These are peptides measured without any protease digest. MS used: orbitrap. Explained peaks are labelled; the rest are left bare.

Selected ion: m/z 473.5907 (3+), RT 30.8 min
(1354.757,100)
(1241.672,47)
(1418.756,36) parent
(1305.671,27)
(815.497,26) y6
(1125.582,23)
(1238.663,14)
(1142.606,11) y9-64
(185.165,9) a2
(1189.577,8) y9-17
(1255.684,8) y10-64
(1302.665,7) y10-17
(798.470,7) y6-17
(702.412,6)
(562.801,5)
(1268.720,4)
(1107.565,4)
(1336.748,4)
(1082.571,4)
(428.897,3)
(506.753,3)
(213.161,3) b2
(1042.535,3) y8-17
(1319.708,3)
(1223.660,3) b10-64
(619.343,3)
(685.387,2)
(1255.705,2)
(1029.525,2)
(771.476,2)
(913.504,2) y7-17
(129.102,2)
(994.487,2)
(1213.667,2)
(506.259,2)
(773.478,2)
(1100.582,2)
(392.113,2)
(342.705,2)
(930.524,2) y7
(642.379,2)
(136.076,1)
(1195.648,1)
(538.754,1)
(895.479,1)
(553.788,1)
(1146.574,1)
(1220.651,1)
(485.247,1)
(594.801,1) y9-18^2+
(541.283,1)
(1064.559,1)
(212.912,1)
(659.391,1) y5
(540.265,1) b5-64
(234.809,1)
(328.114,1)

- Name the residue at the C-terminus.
  L/I (leucine or isoleucine).

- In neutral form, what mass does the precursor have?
  Mass (neutral) 1417.750 Da, computed as (m/z − 1.00728) × 3.

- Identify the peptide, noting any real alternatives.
  VLM(ox)EDRRTNRL (confident, 99%)

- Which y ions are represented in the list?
  y5, y6 and y7.